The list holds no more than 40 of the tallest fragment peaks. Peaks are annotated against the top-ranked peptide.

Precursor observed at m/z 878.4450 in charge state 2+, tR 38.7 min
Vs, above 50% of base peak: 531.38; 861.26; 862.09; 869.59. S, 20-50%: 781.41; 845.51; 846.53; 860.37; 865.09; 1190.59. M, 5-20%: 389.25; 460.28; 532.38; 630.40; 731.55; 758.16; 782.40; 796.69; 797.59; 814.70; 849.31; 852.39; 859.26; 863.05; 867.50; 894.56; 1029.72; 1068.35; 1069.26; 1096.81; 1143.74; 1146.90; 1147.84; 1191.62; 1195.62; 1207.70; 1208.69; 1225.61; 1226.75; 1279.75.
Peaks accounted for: y3 = 389.25 | y4 = 460.28 | y5 = 531.38 | y6 = 630.40 | y7 = 731.55 | y8 = 845.51 | y10 = 1029.72 | y11 = 1143.74 | y14(2+) = 758.16 | y15(2+) = 814.70 | b11 = 1225.61 | b7-NH3 = 781.41 | b8-NH3 = 894.56 | b11-H2O = 1207.70 | b11-NH3 = 1208.69 | b12-NH3 = 1279.75 | precursor-H2O(2+) = 869.59 | y5+i = 532.38 | b7-NH3+i = 782.40 | y8+i = 846.53 | b11+i = 1226.75
What it could be: {"QIENQNAINTVAANKQ": 0.90}
Calculated mass: 1754.8911 Da; Precursor error: -8.9 ppm; Bonds covered: 10 of 15; Neutral mass: 1754.875 Da; Termini: one end was not made by the enzyme; Order not shown by the fragments: E3-Q5, A7-I8, N14-Q16

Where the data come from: The study's record names Streptococcus agalactiae FSL S3-026 and Streptococcus dysgalactiae subsp. equisimilis SK1249. The study examines how the multidomain architecture of the Streptococcus dysgalactiae phage endolysin PlySK1249 (amidase, LysM binding and CHAP endopeptidase domains) contributes to lysis and how host cell wall proteases cleave it. LC-MS/MS was used for three purposes: peptidoglycan digests from the full enzyme and truncated constructs, gel bands of proteolysed endolysin, and size-exclusion fractions of a cell wall protein extract, to identify the proteases. Proteins were cut into peptides with trypsin. Fragment m/z values are accurate only to about 0.5.